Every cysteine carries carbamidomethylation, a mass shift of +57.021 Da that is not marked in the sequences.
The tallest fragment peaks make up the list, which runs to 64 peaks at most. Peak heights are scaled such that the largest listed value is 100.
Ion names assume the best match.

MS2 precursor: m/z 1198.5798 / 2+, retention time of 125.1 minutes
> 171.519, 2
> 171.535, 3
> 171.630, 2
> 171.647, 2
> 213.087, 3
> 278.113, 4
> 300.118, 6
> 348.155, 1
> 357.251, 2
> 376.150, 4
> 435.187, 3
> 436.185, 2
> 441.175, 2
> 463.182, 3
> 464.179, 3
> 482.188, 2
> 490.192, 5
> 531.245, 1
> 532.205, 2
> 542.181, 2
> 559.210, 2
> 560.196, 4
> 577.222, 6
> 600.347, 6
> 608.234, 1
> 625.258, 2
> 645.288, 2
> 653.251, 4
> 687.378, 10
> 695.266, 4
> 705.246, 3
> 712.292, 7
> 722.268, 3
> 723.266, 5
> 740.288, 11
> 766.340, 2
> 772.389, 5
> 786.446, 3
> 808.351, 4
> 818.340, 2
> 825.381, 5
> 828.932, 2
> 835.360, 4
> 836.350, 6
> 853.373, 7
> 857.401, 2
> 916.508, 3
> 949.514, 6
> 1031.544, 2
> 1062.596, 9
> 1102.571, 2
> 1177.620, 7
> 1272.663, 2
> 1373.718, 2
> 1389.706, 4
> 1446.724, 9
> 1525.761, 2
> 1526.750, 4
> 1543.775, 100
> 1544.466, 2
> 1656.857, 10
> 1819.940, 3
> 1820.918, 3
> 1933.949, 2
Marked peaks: 600.347 = y5, 687.378 = y6, 786.446 = y7, 949.514 = y8, 1062.596 = y9, 1177.620 = y10, 1389.706 = y12, 1446.724 = y13, 1543.775 = y14, 772.389 = y14++, 1656.857 = y15, 828.932 = y15++, 1933.949 = y17, 300.118 = b3, 463.182 = b4, 577.222 = b5, 740.288 = b6, 853.373 = b7, 1525.761 = y14-H2O, 1526.750 = y14-NH3, 559.210 = b5-H2O, 560.196 = b5-NH3, 723.266 = b6-NH3, 835.360 = b7-H2O, 836.350 = b7-NH3, 435.187 = a4, 712.292 = a6, 825.381 = a7, 213.087 = int PD, 278.113 = int YN, 376.150 = int PDY, 441.175 = int YNY, 482.188 = int PGPDD, 490.192 = int PDYN, 766.340 = int PDYNYL
Leading candidate: SPDYNYLPGPDDIYVSPSQIR [secure]
Modifications: none; Elemental formula: C108H158N26O36; Theoretical neutral mass: 2395.1332 Da; Precursor mass error: +4.9 ppm; Matched intensity: 80%; Backbone bonds with an ion: 13 of 20; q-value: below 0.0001; Protein: Transcription termination factor Rho (rho, A0A1Z3NDS0); Position in protein: 214-234; Taxon: Bdellovibrio bacteriovorus; Stretches of unproven order: S1-D3, P10-D11, P17-R21

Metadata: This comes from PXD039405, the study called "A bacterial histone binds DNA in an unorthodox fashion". Sample details: organism: Bdellovibrio bacteriovorus; material: cells; extract: whole cell extract; method: Q Exactive, HCD, 120 min gradient. Digestion was done with trypsin. Precursor fragmentation: HCD.